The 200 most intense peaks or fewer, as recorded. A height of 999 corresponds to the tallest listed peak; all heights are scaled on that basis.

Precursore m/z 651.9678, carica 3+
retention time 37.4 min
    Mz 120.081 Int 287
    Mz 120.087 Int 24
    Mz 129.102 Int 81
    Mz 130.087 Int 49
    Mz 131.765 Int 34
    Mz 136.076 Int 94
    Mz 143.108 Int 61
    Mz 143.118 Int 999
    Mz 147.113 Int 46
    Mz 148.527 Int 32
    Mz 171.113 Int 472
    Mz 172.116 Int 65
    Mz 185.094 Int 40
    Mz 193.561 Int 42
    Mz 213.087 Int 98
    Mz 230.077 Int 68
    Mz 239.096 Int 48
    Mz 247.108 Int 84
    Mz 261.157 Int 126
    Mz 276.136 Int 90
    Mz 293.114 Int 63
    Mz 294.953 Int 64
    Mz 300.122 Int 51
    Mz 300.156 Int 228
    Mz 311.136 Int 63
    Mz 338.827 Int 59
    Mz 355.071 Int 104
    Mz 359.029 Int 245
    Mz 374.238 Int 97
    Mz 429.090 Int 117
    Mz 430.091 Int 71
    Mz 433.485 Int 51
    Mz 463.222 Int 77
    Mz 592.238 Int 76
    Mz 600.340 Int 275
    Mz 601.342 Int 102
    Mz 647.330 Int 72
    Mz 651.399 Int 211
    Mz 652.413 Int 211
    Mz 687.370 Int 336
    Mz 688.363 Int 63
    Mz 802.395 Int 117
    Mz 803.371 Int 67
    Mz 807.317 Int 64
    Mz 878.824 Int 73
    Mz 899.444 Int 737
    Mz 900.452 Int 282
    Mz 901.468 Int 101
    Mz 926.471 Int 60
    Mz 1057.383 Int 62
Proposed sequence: AVEYFQDNSPDSPELNK picked at isotope +1
Probability correct: 0.90
Modified residues: none
Formula: C85H125N21O32
Theoretical neutral mass: 1951.8800 Da
Share of listed intensity explained: 69%
Source protein: Exocyst complex component 7 (EXOC7, Q9UPT5)
Residues: 122-138
Order not fixed by the main ion series: A1-V2, F5-S9, P13-E14
Fragment assignments: 120.081 Imm-F, 129.102 y(1)-H2O, 130.087 y(1)-NH3, 136.076 Imm-Y, 143.118 a(2), 147.113 y(1), 171.113 b(2), 172.116 b(2) 13C, 185.094 int. SP, 213.087 int. PD, 230.077 int. DN, 261.157 y(2), 276.136 int. FQ, 293.114 int. EY, 300.122 int. SPD, 300.156 b(3), 374.238 y(3), 463.222 b(4), 600.340 y(5), 601.342 y(5) 13C, 687.370 y(6), 802.395 y(7), 899.444 y(8), 900.452 y(8) 13C

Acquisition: The biological source of the sample is Homo sapiens. enzyme=trypsin. Fragmented using HCD.